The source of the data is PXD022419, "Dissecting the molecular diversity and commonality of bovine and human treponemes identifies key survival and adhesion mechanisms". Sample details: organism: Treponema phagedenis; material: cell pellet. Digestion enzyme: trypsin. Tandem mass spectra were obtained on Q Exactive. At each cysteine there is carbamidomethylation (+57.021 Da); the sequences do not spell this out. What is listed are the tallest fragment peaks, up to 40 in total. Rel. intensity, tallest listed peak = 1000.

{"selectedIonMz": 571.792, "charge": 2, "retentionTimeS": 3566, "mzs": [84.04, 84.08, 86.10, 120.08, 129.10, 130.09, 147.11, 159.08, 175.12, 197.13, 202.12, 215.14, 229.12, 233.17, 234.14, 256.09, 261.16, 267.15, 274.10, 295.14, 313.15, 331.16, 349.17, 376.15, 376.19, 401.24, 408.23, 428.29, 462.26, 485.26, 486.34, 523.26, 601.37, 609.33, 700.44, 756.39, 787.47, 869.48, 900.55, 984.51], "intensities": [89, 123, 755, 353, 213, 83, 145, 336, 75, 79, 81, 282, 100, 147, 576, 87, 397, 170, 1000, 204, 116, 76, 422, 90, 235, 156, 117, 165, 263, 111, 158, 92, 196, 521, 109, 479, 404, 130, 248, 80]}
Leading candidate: TGDLFFIDSK, 0.99
Mods: none; Theoretical neutral mass: 1141.5655 Da; Matched intensity: 75%; Observed mass: 1141.569 Da
Labelled peaks: 84.08 = Imm-K-NH3, 86.10 = Imm-L/I, 120.08 = Imm-F, 129.10 = y1-H2O, 130.09 = y1-NH3, 147.11 = y1, 159.08 = b2, 229.12 = internal DL, 233.17 = internal LF-CO, 234.14 = y2, 256.09 = b3-H2O, 261.16 = internal LF, 267.15 = internal FF-CO, 274.10 = b3, 295.14 = internal FF, 331.16 = y3-H2O, 349.17 = y3, 376.19 = internal DLF, 408.23 = internal LFF, 462.26 = y4, 523.26 = internal DLFF, 609.33 = y5, 756.39 = y6, 869.48 = y7, 984.51 = y8
Further peaks fit a co-eluting peptide: EIISVDLVVR/2 at m/z 571.84, with 175.12 = y1, 486.34 = y4, 601.37 = y5, 700.44 = y6, 787.47 = y7, 900.55 = y8